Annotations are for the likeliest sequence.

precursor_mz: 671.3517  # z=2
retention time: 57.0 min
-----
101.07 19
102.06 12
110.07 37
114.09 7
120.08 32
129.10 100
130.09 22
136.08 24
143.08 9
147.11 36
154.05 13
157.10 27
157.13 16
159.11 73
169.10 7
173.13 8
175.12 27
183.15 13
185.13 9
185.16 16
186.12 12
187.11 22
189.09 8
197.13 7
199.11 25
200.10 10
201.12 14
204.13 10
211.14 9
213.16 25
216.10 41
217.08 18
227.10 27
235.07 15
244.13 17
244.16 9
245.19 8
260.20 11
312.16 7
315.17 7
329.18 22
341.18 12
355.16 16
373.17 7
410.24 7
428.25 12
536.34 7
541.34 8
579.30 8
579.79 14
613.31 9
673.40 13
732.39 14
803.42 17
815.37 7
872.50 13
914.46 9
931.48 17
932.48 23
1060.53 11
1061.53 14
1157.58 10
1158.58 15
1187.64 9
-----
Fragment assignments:
y1+ +R 175.12
y6+ 732.39
y7+ +A 803.42
y8+ +Q 931.48
y9+ +E 1060.53
y10+ +P 1157.58
y10++ 579.30
b2+ +AL 185.13
y8-NH3+ 914.46
a2+ 157.13
Q immonium 101.07
E immonium 102.06
y9+ isotope 1061.53
Likeliest peptide: ALPEQASELLDR [0.90]
PTMs: none
Calculated monoisotopic mass: 1340.6936 Da
Cleavages seen: 6 of 11
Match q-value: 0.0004
From protein: LOBE (PRAS40, Q7JXA2)
Protein positions: 253-264
Precursor neutral mass: 1340.689 Da

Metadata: The sample was obtained from Drosophila melanogaster. The digesting enzyme was trypsin. For these measurements the instrument was Q Exactive and fragmentation was done by HCD.